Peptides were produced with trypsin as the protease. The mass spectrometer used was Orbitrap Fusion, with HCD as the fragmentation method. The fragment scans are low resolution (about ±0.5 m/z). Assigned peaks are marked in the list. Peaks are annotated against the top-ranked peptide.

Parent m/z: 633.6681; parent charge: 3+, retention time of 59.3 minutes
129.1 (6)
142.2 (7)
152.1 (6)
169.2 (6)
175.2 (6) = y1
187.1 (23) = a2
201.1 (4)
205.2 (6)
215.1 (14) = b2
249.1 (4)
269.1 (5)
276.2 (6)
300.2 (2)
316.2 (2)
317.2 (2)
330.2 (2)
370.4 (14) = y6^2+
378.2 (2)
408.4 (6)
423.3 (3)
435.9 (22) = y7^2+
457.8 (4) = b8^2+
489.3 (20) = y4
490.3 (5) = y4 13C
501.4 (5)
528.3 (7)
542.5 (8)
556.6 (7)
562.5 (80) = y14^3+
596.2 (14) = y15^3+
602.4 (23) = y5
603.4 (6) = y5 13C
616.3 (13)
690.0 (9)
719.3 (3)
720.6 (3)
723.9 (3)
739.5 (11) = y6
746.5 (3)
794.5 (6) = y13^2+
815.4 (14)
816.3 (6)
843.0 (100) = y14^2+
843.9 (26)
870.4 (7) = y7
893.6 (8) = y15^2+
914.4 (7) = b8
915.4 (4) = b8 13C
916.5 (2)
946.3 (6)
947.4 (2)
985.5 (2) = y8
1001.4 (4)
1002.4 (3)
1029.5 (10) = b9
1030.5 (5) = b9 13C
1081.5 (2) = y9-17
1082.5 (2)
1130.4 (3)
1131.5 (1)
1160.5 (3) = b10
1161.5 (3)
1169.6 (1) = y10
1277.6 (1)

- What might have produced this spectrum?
  LTPFDRAIDMHISNLR
Confidence in the match: 99%
Next best: none in contention

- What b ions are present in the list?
  b2, b8, b9 and b10.

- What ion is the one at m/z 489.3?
  What appears at m/z 489.3 is y4, namely the last 4 residues (SNLR), charge 1+.

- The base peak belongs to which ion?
  The ion y14^2+ accounts for m/z 843.0: the last 14 residues (PFDRAIDMHISNLR), charge 2+.

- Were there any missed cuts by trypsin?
  Yes: after R6 (1 in all).